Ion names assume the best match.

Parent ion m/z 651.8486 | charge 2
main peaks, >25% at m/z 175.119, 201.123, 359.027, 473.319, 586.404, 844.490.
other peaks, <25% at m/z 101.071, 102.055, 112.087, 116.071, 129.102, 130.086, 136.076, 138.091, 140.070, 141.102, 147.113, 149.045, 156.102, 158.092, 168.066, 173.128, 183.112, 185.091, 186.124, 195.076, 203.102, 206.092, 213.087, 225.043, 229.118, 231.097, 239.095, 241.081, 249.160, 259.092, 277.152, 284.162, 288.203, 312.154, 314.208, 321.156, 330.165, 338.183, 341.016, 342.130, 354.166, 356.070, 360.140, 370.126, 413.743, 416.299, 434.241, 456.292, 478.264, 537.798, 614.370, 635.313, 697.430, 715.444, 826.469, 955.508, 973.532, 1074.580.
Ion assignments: y1 +R 175.119 | y2 +I 288.203 | y3 +K 416.299 | y4 +G 473.319 | y5 +L 586.404 | y6 +E 715.444 | y7 +E 844.490 | y8 +E 973.532 | y9 +T 1074.580 | y9^2+ 537.798 | b2 +DL 229.118 | b3 +T 330.165 | y1-17 158.092 | y4-17 456.292 | y6-18 697.430 | y7-18^2+ 413.743 | y8-18^2+ 478.264 | b3-18 312.154 | a2 201.123 | GK internal 186.124 | TE-28 internal 203.102 | TE-18 internal 213.087 | TE internal 231.097 | EE-18 internal 241.081 | EE internal 259.092 | TEE-18 internal 342.130 | TEE internal 360.140 | imm(E) 102.055 | imm(R-17) 112.087
Suggested sequence: DLTEEELGKIR
Match confidence: 99%
Modified residues: none
Formula: C55H95N15O21
Error: -0.0 ppm
Bonds covered: 9 of 10
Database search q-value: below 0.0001
Protein match: Small ribosomal subunit protein uS13 (rpsM, A0A0B6AT42)
Residues: 47-57
Organism: Priestia megaterium
Residues whose order the peaks leave open: D1-L2

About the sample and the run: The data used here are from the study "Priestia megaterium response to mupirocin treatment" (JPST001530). Sample species: Priestia megaterium NBRC 15308 = ATCC 14581. Conditions of this sample: strain: NBRC 15308 (ATCC 14581). Enzymatic digestion was performed using trypsin. Instrument used: Q Exactive.